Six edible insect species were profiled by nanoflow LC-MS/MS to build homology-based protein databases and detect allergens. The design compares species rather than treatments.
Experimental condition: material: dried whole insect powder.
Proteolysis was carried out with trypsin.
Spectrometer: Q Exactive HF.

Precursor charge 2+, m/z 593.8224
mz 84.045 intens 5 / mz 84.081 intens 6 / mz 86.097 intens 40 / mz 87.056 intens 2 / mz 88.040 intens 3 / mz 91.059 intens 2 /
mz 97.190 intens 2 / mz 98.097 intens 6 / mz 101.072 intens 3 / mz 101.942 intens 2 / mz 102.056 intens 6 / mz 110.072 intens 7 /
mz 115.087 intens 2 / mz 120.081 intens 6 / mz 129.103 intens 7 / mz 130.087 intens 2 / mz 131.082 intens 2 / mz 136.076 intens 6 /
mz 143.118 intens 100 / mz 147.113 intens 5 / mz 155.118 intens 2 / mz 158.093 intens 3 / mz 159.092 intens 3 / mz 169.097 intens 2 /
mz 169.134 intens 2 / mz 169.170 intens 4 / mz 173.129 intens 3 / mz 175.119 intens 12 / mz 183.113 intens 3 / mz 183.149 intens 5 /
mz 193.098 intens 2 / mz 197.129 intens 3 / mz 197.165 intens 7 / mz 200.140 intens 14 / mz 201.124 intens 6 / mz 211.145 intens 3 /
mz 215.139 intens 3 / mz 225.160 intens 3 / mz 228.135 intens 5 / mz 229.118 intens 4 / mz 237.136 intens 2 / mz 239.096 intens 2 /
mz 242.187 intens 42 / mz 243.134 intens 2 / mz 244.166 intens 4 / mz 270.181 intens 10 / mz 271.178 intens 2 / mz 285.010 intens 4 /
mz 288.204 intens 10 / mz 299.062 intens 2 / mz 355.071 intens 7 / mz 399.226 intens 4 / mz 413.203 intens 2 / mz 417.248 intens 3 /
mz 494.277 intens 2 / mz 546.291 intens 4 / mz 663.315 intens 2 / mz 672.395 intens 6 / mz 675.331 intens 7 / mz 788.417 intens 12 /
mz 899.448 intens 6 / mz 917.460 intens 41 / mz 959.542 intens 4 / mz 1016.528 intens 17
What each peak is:
mz,ion
175.119,y1 +R
288.204,y2 +L
417.248,y3 +E
546.291,y4 +E
675.331,y5 +E
788.417,y6 +L
917.460,y7 +E
1016.528,y8 +V
270.181,b2 +[+57.0215]-IV
399.226,b3 +E
158.093,y1-NH3
271.178,y2-NH3
143.118,a1
242.187,a2
201.124,int. VE-CO
215.139,int. EL-CO
229.118,int. VE
243.134,int. EL
84.045,immonium E-H2O
86.097,immonium L/I
102.056,immonium E
Peptide candidates:
#1 [+57.0215]-IVELEEELR (0.90)
Modifications: carbamidomethylation on the N-terminus
Elemental formula: C51H87N13O19
Cleavages seen: 8 of 8
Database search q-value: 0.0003
Measured neutral mass: 1185.630 Da
Order not fixed by the main ion series: none